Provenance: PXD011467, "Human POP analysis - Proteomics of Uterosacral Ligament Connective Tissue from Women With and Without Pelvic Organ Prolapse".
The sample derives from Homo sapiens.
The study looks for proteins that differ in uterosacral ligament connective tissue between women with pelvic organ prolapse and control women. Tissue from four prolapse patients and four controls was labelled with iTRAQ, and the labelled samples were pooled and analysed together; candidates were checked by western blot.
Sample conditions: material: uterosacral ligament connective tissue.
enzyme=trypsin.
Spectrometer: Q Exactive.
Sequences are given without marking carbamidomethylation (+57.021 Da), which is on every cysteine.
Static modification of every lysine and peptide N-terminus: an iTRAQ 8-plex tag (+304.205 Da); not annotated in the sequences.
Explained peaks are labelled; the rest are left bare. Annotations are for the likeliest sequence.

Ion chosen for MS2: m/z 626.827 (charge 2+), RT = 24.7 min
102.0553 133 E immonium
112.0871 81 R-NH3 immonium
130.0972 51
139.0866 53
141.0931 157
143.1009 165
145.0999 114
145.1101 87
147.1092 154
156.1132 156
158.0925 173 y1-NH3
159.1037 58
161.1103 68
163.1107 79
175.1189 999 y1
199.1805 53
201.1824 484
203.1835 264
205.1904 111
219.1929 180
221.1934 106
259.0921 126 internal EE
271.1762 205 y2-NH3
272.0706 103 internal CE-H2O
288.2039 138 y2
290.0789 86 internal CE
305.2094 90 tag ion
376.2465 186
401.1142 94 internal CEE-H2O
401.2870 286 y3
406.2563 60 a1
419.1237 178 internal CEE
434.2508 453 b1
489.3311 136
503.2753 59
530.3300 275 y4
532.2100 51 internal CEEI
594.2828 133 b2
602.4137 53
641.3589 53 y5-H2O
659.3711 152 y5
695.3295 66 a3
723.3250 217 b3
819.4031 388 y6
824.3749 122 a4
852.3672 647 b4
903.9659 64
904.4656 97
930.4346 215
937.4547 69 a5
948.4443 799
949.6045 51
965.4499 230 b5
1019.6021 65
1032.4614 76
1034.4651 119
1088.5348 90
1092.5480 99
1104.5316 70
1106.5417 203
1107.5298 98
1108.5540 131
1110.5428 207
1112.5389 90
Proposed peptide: ECEEIIR
Conf.: almost certain
Close rivals: none in contention
PTMs: only the fixed ones
Elemental formula: C45[13C]7H89N14[15N]O18S
Intensity explained: 52%
Bond coverage: 6 of 6
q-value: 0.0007
Source protein: Fibrinogen beta chain (FGB, P02675)
Location: 240-246